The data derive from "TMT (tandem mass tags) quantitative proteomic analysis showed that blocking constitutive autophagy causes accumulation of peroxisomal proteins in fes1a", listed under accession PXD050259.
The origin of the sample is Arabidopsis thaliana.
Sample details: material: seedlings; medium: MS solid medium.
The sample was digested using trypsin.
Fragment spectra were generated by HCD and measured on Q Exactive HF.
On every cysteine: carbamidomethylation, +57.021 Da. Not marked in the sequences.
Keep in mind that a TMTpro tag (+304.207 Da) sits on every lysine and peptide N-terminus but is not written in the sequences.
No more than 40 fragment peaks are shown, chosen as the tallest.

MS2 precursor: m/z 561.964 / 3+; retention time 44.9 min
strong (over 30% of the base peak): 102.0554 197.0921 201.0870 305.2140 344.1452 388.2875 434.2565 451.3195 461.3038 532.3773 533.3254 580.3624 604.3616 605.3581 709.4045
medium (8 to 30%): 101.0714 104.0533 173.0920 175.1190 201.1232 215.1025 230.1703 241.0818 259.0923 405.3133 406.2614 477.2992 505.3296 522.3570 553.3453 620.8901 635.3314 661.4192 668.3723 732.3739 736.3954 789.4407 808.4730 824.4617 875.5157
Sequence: EVAQGVDM(+15.99)M(+15.99)IVR [probable, 90%]
PTMs: oxidation on M8 and oxidation on M9 | Monoisotopic mass: 1682.8656 Da | Share of listed intensity explained: 30% | Observed mass: 1682.870 Da | Residues whose order the peaks leave open: Q4-G5, V6-V11
Peak labels:
| m/z | ion |
|---|---|
| 101.0714 | immonium Q |
| 102.0554 | immonium E |
| 104.0533 | immonium M |
| 175.1190 | y1 |
| 305.2140 | tag ion |
| 406.2614 | a1 |
| 434.2565 | b1 |
| 505.3296 | a2 |
| 533.3254 | b2 |
| 604.3616 | b3 |
| 732.3739 | y6-CH4SO |
| 789.4407 | b5 |